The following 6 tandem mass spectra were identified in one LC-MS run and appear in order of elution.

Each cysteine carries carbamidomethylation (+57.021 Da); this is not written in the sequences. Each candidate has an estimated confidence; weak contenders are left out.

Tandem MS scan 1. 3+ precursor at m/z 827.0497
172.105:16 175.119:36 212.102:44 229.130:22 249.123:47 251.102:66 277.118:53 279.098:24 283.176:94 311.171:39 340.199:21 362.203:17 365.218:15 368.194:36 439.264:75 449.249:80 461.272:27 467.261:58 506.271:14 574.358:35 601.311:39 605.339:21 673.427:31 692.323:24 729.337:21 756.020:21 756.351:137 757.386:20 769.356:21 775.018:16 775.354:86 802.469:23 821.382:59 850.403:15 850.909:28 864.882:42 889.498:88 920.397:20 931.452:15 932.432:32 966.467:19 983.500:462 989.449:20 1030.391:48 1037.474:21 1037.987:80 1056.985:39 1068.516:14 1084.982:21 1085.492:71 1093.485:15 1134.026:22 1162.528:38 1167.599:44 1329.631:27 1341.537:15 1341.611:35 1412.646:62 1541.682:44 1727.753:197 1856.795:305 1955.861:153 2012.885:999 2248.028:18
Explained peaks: y1 = 175.119, y7 = 931.452, y8 = 1068.516, y14++ = 850.403, y17++ = 1037.474, b2 = 277.118, y18-NH3++ = 1093.485, a2 = 249.123, y14++ M+1 = 850.909
Best hit: FEEPNYADTSKEHHEYIVDR
Conf.: strong
Alternatives: -
Share of listed intensity explained: 6%
Protein match: PEX19 protein (SMACR_05585, A0A8S8ZGQ8)
Taxon: Sordaria macrospora
Stretches of unproven order: F1-E2, P4-Y6, A7-E12, H14-D19

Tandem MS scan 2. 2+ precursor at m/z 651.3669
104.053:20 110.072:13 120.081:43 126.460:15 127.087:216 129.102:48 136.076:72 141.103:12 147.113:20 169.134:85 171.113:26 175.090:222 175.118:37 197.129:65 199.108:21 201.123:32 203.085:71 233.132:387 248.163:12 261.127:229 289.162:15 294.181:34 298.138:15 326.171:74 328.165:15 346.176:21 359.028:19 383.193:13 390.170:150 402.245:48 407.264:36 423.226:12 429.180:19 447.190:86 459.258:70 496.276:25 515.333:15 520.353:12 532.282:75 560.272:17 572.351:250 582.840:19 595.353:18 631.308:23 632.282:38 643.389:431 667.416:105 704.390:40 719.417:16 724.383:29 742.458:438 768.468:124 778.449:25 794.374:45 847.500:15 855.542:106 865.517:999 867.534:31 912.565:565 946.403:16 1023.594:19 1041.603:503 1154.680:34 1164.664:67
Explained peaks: y1 = 175.118, y2 = 289.162, y3 = 402.245, y4 = 515.333, y5 = 572.351, y6 = 643.389, y7 = 742.458, y8 = 855.542, y9 = 912.565, y10 = 1041.603, y11 = 1154.680, b2 = 261.127, b3 = 390.170, b4 = 447.190, b5 = 560.272, y10-H2O = 1023.594, b2-CH4SO = 197.129, b3-CH4SO = 326.171, b4-CH4SO = 383.193, b4-H2O = 429.180, b5-CH4SO = 496.276, a2 = 233.132, a5 = 532.282, internal GL = 171.113, imm M = 104.053
Best hit: M(+15.99)LEGLVAGLLNR
Conf.: very strong
Alternatives: -
Share of listed intensity explained: 57%
Protein match: Vacuolar protein sorting-associated protein (SMACR_09548, A0A8S8ZY54)
Taxon: Sordaria macrospora
Stretches of unproven order: none

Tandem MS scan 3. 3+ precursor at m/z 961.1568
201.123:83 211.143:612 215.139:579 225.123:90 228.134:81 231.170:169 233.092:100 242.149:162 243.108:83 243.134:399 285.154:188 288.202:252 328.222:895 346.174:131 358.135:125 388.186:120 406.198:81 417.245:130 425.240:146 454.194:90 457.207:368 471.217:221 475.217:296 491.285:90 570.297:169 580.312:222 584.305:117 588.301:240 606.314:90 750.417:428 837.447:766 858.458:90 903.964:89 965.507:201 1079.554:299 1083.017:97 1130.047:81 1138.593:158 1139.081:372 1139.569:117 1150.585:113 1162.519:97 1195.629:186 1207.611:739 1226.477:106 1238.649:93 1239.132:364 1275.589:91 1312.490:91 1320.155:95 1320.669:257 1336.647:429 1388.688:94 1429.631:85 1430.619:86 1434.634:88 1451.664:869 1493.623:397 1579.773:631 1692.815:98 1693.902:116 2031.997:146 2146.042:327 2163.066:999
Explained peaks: y2 = 288.202, y3 = 417.245, y4 = 580.312, y6 = 750.417, y7 = 837.447, y8 = 965.507, y9 = 1079.554, y10 = 1150.585, y11 = 1207.611, y12 = 1336.647, y13 = 1451.664, y14 = 1579.773, y19 = 2163.066, y20++ = 1138.593, y22++ = 1238.649, y23++ = 1320.155, b2 = 243.134, b3 = 406.198, b5 = 606.314, y13-NH3 = 1434.634, y18-NH3 = 2031.997, y19-NH3 = 2146.042, b2-H2O = 225.123, b3-H2O = 388.186, b4-H2O = 475.217, b5-H2O = 588.301, a2 = 215.139, internal SL = 201.123, internal IN = 228.134, internal NQ = 243.108, internal NQD = 358.135, internal INQD = 471.217
Best hit: ELYSLINQDLLKDEGANQSGLYELR
Conf.: very strong
Alternatives: -
Share of listed intensity explained: 61%
Protein match: Ubiquitin carboxyl-terminal hydrolase (SMACR_06800, A0A8S8ZPZ3)
Taxon: Sordaria macrospora
Stretches of unproven order: E1-L2, S4-L5, N7-L11, G20-L21, L24-R25

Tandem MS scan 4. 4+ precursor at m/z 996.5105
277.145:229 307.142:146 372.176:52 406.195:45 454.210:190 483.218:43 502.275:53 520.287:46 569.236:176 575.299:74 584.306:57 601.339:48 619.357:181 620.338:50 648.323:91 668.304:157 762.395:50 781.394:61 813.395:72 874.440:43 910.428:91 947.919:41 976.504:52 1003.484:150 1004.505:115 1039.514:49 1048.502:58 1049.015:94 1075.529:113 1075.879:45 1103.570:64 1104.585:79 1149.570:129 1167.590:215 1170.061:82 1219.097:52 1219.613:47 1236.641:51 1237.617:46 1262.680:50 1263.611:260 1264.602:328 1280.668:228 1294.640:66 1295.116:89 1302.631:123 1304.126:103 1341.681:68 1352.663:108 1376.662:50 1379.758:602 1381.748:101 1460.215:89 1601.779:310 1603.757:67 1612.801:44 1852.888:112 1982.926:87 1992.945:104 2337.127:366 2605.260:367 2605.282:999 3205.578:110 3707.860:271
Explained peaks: y2 = 307.142, y3 = 454.210, y4 = 569.236, y5 = 668.304, y6 = 781.394, y7 = 910.428, y10 = 1263.611, y11 = 1376.662, y13 = 1601.779, y15 = 1852.888, y19 = 2337.127, y22++ = 1302.631, b3 = 406.195, b5 = 648.323, b10 = 1167.590, b10++ = 584.306, b11 = 1280.668, b12 = 1379.758, y17-NH3++ = 1039.514, y28-NH3 = 3205.578, b10-H2O++ = 575.299, b11-H2O = 1262.680, internal LEE = 372.176, internal PQQE = 483.218, internal PHATI = 520.287, internal PHATIV = 619.357
Best hit: YLEELLPHATIVPAVNQIENHPQLPQQEIVDFCK
Conf.: strong
Alternatives: -
Share of listed intensity explained: 46%
Protein match: NADP-dependent oxidoreductase domain-containing protein (SMACR_06811, A0A8S8ZJY3)
Taxon: Sordaria macrospora
Stretches of unproven order: Y1-E3, E4-L5, L6-T10, P13-V15, N16-E19, N20-H21, P22-Q23, P25-Q27, C33-K34

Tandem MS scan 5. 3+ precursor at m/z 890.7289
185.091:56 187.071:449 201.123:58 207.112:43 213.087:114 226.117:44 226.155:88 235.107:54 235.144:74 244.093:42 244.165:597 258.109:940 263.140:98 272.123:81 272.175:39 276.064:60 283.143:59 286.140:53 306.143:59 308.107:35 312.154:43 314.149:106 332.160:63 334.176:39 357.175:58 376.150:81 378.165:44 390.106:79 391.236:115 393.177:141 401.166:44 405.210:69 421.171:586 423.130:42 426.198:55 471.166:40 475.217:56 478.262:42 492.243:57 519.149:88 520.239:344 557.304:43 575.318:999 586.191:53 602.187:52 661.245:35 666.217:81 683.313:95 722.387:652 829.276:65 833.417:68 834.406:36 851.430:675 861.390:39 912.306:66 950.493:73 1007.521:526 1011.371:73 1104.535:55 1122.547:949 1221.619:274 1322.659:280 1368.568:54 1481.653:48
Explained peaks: y2 = 244.165, y3 = 391.236, y4 = 478.262, y5 = 575.318, y6 = 722.387, y7 = 851.430, y8 = 950.493, y9 = 1007.521, y10 = 1122.547, y11 = 1221.619, y12 = 1322.659, b2 = 187.071, b3 = 258.109, b4 = 421.171, b5 = 520.239, y2-H2O = 226.155, y5-H2O = 557.304, y7-H2O = 833.417, y7-NH3 = 834.406, y10-H2O = 1104.535, a4 = 393.177, a5 = 492.243, internal PS = 185.091, internal TV = 201.123, internal AY-CO = 207.112, internal AY = 235.107, internal YV-CO = 235.144, internal NE = 244.093, internal YV = 263.140, internal VDG = 272.123, internal CD = 276.064, internal GVE = 286.140, internal AAY = 306.143, internal FC = 308.107, internal FPS-H2O = 314.149, internal FPS = 332.160, internal AYV = 334.176, internal CDN = 390.106, internal DGVE = 401.166, internal AAYV = 405.210, internal FCD = 423.130, internal YFC = 471.166, internal CDNE = 519.149
Best hit: DAAYVYFCDNETVDGVEFPSFPK
Conf.: very strong
Alternatives: -
Share of listed intensity explained: 88%
Protein match: phosphoserine transaminase (SMACR_04494, A0A8S9A163)
Taxon: Sordaria macrospora
Stretches of unproven order: D1-A2, Y6-E11, P22-K23

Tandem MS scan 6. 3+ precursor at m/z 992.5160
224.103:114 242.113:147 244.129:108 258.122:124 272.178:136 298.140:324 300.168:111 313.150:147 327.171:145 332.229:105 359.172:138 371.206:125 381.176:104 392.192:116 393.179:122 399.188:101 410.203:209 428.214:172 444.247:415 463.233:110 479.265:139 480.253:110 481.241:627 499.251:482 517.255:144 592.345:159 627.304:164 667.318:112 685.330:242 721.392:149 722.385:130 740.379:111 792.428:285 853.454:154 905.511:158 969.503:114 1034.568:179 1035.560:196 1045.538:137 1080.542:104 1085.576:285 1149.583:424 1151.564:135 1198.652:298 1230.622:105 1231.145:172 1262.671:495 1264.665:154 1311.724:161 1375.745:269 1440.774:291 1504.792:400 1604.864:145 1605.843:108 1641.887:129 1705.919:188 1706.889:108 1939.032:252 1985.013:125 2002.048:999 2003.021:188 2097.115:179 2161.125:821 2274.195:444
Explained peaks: y3 = 332.229, y4 = 479.265, y5 = 592.345, y6 = 721.392, y7 = 792.428, y8 = 905.511, y9 = 1034.568, y10 = 1149.583, y11 = 1262.671, y12 = 1375.745, y13 = 1504.792, y18 = 2002.048, b3 = 244.129, b6 = 517.255, y18-NH3 = 1985.013, b4-H2O = 327.171, b5-H2O = 428.214, b6-H2O = 499.251, b7-H2O = 685.330, internal AW = 258.122, internal WI-CO = 272.178, internal PAE = 298.140, internal WI = 300.168, internal TAW = 359.172, internal AWI = 371.206, internal PAET = 399.188
Best hit: SVGTTAWIASPAETVELLDELAELM(+15.99)GKK
Conf.: very strong
Alternatives: -
Share of listed intensity explained: 45%
Protein match: IMP-specific 5'-nucleotidase 1 (SMACR_05391, A0A8S8ZNF0)
Taxon: Sordaria macrospora
Stretches of unproven order: S1-G3, T4-A6, W7-S10, P11-V15, G26-K28

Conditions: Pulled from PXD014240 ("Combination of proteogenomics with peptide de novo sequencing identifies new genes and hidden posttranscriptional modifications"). The sample originates from Sordaria macrospora. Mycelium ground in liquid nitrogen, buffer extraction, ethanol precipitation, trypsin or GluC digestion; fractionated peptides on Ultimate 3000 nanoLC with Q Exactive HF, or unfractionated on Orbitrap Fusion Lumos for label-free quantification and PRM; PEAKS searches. Digestion enzyme: trypsin.